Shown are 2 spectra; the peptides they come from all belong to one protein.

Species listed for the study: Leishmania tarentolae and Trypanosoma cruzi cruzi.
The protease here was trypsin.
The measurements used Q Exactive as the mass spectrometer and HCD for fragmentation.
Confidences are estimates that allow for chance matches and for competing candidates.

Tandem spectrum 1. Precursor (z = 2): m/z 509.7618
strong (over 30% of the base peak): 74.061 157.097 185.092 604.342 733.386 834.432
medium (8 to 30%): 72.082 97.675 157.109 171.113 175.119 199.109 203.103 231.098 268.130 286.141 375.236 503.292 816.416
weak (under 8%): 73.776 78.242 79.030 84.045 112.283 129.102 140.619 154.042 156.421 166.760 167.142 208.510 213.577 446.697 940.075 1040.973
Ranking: {"SPTETQSLR": "99%"}
Ion assignments: 157.097 -> a2, 834.432 -> y7, 185.092 -> b2, 604.342 -> y5, 74.061 -> Imm-T, 733.386 -> y6, 375.236 -> y3, 171.113 -> internal-PT-CO, 231.098 -> internal-TE, 816.416 -> y7-H2O, 203.103 -> internal-TE-CO, 268.130 -> b3-H2O, 286.141 -> b3, 175.119 -> y1, 199.109 -> internal-PT, 503.292 -> y4, 157.109 -> y1-H2O, 84.045 -> Imm-E-H2O

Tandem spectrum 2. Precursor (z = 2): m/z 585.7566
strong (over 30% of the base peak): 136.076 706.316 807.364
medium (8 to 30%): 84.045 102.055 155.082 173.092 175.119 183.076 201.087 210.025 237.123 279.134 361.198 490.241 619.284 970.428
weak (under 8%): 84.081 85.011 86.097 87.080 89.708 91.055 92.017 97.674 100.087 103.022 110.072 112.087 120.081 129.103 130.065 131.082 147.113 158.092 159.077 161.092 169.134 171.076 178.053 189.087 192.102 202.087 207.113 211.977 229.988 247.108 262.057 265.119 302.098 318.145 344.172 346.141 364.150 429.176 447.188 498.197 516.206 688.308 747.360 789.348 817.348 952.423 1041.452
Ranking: {"EAYTSEEWR": "99%"}
Ion assignments: 136.076 -> Imm-Y, 706.316 -> y5, 807.364 -> y6, 173.092 -> a2, 361.198 -> y2, 201.087 -> b2, 970.428 -> y7, 175.119 -> y1, 619.284 -> y4, 183.076 -> b2-H2O, 237.123 -> internal-YT-CO, 102.055 -> a1, 84.045 -> Imm-E-H2O, 490.241 -> y3, 265.119 -> internal-YT, 447.188 -> b4-H2O, 346.141 -> b3-H2O, 344.172 -> y2-NH3, 171.076 -> internal-TS-H2O, 189.087 -> internal-TS, 789.348 -> y6-H2O, 688.308 -> y5-H2O, 247.108 -> internal-YT-H2O, 161.092 -> internal-TS-CO, 364.150 -> b3, 158.092 -> y1-NH3, 112.087 -> Imm-R-NH3, 952.423 -> y7-H2O

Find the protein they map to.
Uncharacterized protein (LtaPh_1612200, A0A640KCQ4, Leishmania tarentolae).